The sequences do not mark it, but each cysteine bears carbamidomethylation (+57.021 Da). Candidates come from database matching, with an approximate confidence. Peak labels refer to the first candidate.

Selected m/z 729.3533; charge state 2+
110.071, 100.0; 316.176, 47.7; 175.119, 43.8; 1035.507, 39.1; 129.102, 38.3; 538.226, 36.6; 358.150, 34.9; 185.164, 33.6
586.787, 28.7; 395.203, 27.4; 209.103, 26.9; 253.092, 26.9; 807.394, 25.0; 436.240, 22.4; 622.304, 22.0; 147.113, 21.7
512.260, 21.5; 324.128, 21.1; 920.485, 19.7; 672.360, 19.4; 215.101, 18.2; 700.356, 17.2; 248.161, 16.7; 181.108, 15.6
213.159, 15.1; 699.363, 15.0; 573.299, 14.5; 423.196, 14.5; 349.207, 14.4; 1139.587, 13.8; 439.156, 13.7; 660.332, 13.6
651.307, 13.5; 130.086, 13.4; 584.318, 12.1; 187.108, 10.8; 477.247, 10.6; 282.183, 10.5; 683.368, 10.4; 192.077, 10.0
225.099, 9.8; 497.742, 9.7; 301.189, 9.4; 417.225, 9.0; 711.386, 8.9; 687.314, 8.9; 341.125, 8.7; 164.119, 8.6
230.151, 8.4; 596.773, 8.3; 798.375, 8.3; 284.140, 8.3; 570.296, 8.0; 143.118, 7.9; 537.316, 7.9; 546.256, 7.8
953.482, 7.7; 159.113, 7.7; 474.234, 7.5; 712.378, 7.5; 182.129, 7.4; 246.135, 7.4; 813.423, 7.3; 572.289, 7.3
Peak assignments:
y1 +K: 147.113
y2 +T: 248.161
y3 +T: 349.207
y4 +S: 436.240
y5 +H: 573.299
y6 +S: 660.332
y7 +F: 807.394
y8 +I: 920.485
y9 +D: 1035.507
y10²⁺ +H: 586.787
y11²⁺ +A: 622.304
b2 +VD: 215.101
b4 +AH: 423.196
b5 +D: 538.226
b6 +I: 651.307
b7 +F: 798.375
y1-H2O: 129.102
y1-NH3: 130.086
y2-H2O: 230.151
y7-H2O²⁺: 395.203
b10-H2O²⁺: 546.256
b11-H2O²⁺: 596.773
a2: 187.108
internal AH-CO: 181.108
internal AH: 209.103
internal SH: 225.099
internal HD: 253.092
internal DAH: 324.128
internal DAHD: 439.156
H immonium: 110.071
Match: VDAHDIFSHSTTK
Assignment confidence: 99%
Alternative assignments: nothing close
Chemical formula: C63H96N18O22; Monoisotopic mass: 1456.6947 Da; Intensity explained: 58%; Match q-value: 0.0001; From protein: HTH-type transcriptional regulator CysB (cysB, P0A9F5); Residues: 259-271; Taxon: Escherichia coli; Precursor neutral mass: 1456.692 Da; Residues the ladder does not order: V1-D2

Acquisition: Sample species: Escherichia coli. Peptides were generated by digestion with trypsin. Instrument and fragmentation method: Q Exactive, HCD.